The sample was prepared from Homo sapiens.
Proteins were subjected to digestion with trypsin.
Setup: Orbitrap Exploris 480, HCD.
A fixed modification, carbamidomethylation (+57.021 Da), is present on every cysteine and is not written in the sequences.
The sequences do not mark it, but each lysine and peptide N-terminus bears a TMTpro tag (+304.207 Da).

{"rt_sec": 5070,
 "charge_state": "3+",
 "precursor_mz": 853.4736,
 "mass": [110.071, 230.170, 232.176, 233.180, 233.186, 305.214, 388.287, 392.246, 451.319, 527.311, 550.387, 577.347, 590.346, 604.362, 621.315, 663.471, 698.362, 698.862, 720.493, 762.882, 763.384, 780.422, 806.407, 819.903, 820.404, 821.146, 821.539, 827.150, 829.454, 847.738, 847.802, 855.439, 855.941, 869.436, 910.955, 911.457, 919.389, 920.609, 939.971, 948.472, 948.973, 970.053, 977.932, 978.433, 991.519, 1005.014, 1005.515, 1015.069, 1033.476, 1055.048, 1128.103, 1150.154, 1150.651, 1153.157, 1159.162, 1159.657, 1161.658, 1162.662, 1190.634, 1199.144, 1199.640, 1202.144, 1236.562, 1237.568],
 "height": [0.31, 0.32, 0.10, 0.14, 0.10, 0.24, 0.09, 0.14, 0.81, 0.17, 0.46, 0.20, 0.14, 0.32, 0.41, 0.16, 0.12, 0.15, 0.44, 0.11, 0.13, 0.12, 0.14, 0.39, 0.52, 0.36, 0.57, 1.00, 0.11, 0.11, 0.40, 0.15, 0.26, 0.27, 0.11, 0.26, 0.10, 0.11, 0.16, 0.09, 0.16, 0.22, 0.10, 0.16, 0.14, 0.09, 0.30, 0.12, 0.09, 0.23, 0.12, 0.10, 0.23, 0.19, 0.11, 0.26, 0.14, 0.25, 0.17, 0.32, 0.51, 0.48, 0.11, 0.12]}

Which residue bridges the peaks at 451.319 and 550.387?
The difference is 99.068, which corresponds to valine (V), residue mass 99.068.

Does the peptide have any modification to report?
Yes, namely phosphorylation on Y6.

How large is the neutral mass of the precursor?
2557.399 Da, i.e. (m/z − 1.00728) × 3.

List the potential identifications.
SNDKVY(ph)ENVTGLVK
Probability: 99%

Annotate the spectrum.
305.21 (tag ion), 392.25 (b1), 451.32 (y1), 527.31 (b4++), 550.39 (y2), 621.32 (b3), 663.47 (y3), 698.36 (b6++), 698.86 (b6++ 13C), 720.49 (y4), 762.88 (b7++), 763.38 (b7++ 13C), 819.90 (b8++), 820.40 (b8++ 13C), 821.54 (y5), 847.80 (precursor-NH3+++), 869.44 (b9++), 910.96 (b10-H2O++), 920.61 (y6), 948.47 (b11++), 948.97 (b11++ 13C), 1005.01 (b12++)